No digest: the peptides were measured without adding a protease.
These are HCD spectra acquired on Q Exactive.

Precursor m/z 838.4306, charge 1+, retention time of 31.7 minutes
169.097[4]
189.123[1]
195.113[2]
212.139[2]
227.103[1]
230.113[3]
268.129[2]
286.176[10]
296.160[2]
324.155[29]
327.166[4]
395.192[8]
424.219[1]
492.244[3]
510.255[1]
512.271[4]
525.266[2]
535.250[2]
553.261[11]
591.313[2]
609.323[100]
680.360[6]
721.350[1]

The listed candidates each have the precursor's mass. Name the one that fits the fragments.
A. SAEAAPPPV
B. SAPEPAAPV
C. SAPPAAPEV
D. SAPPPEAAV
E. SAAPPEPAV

E = SAAPPEPAV.

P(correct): 99%
Fragment ions:
y(2)	189.12
y(3)	286.18
y(5)	512.27
y(6)	609.32
y(7)	680.36
b(3)	230.11
b(4)	327.17
b(5)	424.22
b(6)	553.26
b(8)	721.35
y(6)-H2O	591.31
b(6)-H2O	535.25
a(6)	525.27
int AP	169.10
int PP	195.11
int PE	227.10
int PPE	324.16
int APPE	395.19
int PPEPA	492.24